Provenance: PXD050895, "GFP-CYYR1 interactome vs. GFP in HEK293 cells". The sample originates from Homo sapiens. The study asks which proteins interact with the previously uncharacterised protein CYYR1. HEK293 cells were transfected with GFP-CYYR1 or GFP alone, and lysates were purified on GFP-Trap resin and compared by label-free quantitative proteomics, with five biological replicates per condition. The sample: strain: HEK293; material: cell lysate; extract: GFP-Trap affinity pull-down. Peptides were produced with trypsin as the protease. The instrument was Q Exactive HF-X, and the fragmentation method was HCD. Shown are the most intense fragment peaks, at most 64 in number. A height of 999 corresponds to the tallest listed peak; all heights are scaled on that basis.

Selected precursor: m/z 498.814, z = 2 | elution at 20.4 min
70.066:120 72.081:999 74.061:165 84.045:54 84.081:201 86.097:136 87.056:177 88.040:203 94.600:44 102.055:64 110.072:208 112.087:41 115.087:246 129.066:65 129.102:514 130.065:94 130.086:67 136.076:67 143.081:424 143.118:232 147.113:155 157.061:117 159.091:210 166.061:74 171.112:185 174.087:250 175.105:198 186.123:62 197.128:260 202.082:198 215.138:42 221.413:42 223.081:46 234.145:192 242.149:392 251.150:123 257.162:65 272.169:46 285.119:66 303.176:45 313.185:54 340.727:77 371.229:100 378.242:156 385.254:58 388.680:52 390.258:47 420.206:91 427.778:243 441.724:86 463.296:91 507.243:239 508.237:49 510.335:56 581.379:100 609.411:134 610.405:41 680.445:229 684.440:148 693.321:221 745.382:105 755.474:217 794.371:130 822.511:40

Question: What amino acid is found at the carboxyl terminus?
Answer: G (glycine).

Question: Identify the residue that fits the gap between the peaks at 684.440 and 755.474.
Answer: Gap: 71.034 | Match: alanine (A) | Residue mass: 71.037

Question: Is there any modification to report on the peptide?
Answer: No reportable modification.

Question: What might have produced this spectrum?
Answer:
- AAVAGKKPVVG (confidence 99%)

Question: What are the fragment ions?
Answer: 70.066 (imm(P)) | 72.081 (imm(V)) | 84.081 (imm(K-NH3)) | 115.087 (a(2)+) | 143.081 (b(2)+) | 175.105 (y(2)+) | 242.149 (b(3)+) | 257.162 (internal AGK) | 313.185 (b(4)+) | 371.229 (y(4)+) | 378.242 (y(8)++) | 385.254 (internal AGKK) | 427.778 (y(9)++) | 463.296 (y(10)++) | 684.440 (y(7)+) | 755.474 (y(8)+) | 822.511 (b(9)+)